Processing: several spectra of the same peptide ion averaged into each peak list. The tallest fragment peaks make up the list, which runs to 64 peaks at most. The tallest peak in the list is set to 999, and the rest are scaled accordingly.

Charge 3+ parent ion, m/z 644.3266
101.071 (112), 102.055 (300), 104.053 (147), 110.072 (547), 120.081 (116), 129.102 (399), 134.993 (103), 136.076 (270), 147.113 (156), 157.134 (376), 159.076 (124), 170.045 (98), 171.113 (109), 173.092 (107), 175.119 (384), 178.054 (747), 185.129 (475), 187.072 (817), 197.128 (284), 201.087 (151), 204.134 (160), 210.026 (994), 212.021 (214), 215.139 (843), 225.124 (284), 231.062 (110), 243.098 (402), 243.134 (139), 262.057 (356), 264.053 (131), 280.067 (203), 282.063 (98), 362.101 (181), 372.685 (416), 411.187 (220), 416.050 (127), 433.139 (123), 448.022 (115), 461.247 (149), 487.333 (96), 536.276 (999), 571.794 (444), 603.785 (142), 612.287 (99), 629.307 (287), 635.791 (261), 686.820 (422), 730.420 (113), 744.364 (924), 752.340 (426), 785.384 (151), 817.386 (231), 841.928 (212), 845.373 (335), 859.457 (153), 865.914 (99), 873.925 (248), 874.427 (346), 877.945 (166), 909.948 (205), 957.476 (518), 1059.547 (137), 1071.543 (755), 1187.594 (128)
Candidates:
1. IALTM[Oxidation]RLDEQPGETNAR, 90%
Molecular formula: C79H135N25O29S | Monoisotopic mass: 1929.9578 Da | Matched intensity: 26%
Ion assignments: 101.071 [Imm-Q]; 102.055 [Imm-E]; 104.053 [Imm-M]; 157.134 [a2+]; 175.119 [y1+]; 185.129 [b2+]; 372.685 [y7++]; 461.247 [y4+]; 629.307 [y6-H2O+]; 744.364 [y7+]; 785.384 [y14-CH4SO++]; 817.386 [y14++]; 841.928 [y15-CH4SO++]; 873.925 [y15++]; 874.427 [y15++ isotope]; 1059.547 [b9+]; 1187.594 [b10+]

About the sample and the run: Source organism: Escherichia coli. Tandem mass spectra were obtained by HCD.